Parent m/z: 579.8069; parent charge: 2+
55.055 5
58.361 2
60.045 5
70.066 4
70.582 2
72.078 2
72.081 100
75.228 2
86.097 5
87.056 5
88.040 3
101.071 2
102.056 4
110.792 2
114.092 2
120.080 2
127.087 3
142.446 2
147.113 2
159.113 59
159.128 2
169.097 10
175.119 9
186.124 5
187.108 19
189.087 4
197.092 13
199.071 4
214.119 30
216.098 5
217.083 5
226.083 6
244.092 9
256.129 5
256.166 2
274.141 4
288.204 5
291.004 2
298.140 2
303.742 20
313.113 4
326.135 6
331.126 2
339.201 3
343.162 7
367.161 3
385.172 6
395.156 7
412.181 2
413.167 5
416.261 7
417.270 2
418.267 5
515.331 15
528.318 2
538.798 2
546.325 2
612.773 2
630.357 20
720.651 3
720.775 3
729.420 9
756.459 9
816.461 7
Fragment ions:
mz,ion
60.05,S immonium
72.08,V immonium
86.10,L/I immonium
87.06,N immonium
88.04,D immonium
101.07,Q immonium
102.06,E immonium
175.12,y1
186.12,a2
189.09,internal ES-CO
197.09,b2-NH3
199.07,internal ES-H2O
214.12,b2
216.10,internal NE-CO
217.08,internal ES
226.08,internal NE-H2O
244.09,internal NE
288.20,y2
313.11,internal NES-H2O
326.14,b3-NH3
331.13,internal NES
343.16,b3
412.18,b4-H2O
413.17,b4-NH3
416.26,y3
515.33,y4
630.36,y5
729.42,y6
816.46,y7
Putative IDs:
- VNESVDVQLR: confident
Theoretical neutral mass: 1157.6041 Da | Error: -4.1 ppm | Explained intensity: 60% | Protein's organism: Fructobacillus tropaeoli | Neutral mass: 1157.599 Da | Stretches of unproven order: V1-N2
Looks chimeric with: SVSEPLQTGIK/2 at m/z 579.82, with y1 147.11, b2 187.11, b3 274.14, y4 418.27, y5 546.33, y7 756.46

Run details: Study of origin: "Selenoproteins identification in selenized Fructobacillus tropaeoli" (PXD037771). Sample species: Fructobacillus tropaeoli. Sample conditions: strain: CRL 2034; material: cell-free extract; medium: MRSf; time: 24 h growth; extract: size-exclusion chromatography selenium peak fraction, trypsin digest. Peptides were produced with trypsin as the protease. Which instrument and fragmentation? Q Exactive HF and HCD.